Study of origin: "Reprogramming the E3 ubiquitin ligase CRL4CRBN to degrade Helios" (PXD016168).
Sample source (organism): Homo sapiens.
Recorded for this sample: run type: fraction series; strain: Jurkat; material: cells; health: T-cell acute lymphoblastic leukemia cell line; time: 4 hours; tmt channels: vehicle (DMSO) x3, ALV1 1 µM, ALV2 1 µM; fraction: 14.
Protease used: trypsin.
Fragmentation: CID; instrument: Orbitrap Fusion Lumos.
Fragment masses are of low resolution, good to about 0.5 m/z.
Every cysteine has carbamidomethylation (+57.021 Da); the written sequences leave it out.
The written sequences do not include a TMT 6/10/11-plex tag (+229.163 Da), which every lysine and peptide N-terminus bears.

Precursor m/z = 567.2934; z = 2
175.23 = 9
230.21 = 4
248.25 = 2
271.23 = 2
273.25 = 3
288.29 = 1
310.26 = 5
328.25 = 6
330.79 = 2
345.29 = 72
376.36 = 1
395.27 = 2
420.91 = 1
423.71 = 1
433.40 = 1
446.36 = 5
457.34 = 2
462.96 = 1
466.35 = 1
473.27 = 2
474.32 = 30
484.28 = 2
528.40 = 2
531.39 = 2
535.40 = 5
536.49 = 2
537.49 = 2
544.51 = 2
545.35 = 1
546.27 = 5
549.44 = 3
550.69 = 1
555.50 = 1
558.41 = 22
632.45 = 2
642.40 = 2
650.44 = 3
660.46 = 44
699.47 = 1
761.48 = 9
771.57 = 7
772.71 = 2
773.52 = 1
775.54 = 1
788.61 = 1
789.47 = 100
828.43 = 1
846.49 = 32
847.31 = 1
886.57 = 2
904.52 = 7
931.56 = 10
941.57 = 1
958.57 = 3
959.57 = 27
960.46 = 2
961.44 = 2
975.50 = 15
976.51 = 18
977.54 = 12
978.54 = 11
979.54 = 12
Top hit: DEWEGLR
Conf.: almost certain
Modifications: only the fixed ones; Bonds covered: 4 of 6; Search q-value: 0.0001; Protein match: RNA helicase aquarius (AQR, O60306); Species: Homo sapiens; Neutral mass: 1132.572 Da; Order taken from the database: W3-G5
Labelled peaks: 175.23 = y1; 660.46 = y5; 789.47 = y6; 846.49 = b5; 959.57 = b6; 328.25 = y3-17; 446.36 = a2; 632.45 = a3; 761.48 = a4; 931.56 = a6; 345.29 = y3 or b1; 474.32 = y4 or b2; 558.41 = p-18^2; 847.31 = b5 iso1; 960.46 = b6 iso1